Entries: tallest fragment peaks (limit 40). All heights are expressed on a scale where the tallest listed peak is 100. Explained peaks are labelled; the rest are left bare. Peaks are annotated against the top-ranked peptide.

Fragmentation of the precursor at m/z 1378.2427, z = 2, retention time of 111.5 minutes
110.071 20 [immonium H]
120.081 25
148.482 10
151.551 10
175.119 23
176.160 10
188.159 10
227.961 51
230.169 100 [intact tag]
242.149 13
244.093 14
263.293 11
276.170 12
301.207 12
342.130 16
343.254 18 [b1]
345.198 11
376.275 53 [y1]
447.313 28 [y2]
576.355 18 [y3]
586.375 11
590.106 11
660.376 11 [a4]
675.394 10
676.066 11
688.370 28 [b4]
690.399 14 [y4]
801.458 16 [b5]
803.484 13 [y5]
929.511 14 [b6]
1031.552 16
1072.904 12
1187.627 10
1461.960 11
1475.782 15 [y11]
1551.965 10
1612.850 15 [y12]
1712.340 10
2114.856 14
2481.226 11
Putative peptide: (tmt)-LESELQTLHSDLDELLNEAK(tmt)
Confidence in the match: very strong, 99%
Could also be: none
Mods: a TMT 6/10/11-plex tag on the N-terminus and a TMT 6/10/11-plex tag on K20
Chemical formula: C114[13C]8H201N27[15N]2O42
Theoretical neutral mass: 2754.4693 Da
Intensity explained: 50%
Bond coverage: 11 of 19
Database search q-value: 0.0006
Observed mass: 2754.471 Da
Residues whose order the peaks leave open: E2-E4, T7-L8, S10-L15

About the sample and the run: The biological source of the sample is Drosophila melanogaster. Enzymatic digestion was performed using trypsin. Mass spectrometer: Orbitrap Fusion. Fragmentation method: HCD.